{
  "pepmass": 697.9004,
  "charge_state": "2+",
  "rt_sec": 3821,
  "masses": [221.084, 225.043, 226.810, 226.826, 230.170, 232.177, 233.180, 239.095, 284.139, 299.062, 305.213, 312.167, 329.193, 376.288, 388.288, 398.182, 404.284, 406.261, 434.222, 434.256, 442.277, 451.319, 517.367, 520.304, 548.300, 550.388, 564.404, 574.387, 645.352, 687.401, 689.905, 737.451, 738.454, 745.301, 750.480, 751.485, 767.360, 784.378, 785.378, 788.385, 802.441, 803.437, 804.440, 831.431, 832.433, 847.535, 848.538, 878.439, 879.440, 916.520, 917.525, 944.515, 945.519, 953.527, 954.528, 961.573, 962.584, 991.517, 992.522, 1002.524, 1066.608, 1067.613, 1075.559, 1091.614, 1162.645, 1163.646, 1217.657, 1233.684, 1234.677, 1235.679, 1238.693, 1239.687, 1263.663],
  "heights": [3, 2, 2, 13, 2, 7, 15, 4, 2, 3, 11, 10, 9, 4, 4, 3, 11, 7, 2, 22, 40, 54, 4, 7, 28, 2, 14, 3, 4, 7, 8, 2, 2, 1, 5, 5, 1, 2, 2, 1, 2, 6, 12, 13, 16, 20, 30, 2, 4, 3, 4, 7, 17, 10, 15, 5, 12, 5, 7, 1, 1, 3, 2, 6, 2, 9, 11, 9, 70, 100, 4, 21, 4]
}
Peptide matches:
#1 [+304.2071]-VIGYTDLPGR	probable, 90%
Modifications: a TMTpro tag on the N-terminus
Molecular formula: C57[13C]7H104N14[15N]2O18
Error: -2.0 ppm
Intensity explained: 15%
Precursor neutral mass: 1393.786 Da
Order not shown by the fragments: T5-D6, P8-R10
Assignments: 305.21 (cleaved tag) | 312.17 (y3-NH3) | 329.19 (y3) | 376.29 (a1) | 404.28 (b1) | 442.28 (y4) | 517.37 (b2) | 574.39 (b3) | 737.45 (b4) | 878.44 (y8) | 953.53 (b6) | 991.52 (y9) | 1066.61 (b7)

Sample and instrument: Proteins were subjected to digestion with trypsin. Which instrument? Orbitrap Fusion Lumos.